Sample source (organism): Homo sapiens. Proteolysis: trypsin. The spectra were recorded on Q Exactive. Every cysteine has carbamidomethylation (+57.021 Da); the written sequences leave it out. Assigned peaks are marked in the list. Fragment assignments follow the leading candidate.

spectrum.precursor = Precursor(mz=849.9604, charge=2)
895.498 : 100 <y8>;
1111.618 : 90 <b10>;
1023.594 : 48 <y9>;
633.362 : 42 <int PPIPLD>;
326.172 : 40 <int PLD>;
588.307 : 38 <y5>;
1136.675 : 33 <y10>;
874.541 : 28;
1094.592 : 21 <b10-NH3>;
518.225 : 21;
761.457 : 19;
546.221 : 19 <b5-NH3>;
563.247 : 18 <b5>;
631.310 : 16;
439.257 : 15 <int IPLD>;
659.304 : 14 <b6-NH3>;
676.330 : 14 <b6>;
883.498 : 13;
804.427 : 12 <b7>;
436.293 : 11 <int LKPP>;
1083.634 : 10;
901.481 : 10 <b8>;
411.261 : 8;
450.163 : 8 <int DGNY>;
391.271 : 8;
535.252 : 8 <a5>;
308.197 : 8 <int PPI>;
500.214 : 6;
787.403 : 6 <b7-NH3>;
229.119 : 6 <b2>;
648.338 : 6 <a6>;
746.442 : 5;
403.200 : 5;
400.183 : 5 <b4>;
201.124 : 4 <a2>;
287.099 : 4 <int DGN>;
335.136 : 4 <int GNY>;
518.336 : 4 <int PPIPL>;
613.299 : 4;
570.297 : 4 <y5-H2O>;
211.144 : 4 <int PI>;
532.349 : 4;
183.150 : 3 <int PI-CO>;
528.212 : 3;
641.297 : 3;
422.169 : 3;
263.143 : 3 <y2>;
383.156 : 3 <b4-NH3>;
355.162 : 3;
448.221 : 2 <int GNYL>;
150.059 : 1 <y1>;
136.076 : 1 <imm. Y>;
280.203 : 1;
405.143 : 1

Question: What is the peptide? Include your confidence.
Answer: LDGNYLKPPIPLDLM [99%]

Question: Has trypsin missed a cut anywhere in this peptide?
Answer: No missed sites.

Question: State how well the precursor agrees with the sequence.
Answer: The mass error is 0.0 ppm, as the calculated m/z is 849.9604.

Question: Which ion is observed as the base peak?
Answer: mz=895.498; ion=y8; description=the last 8 residues (PPIPLDLM), charge 1+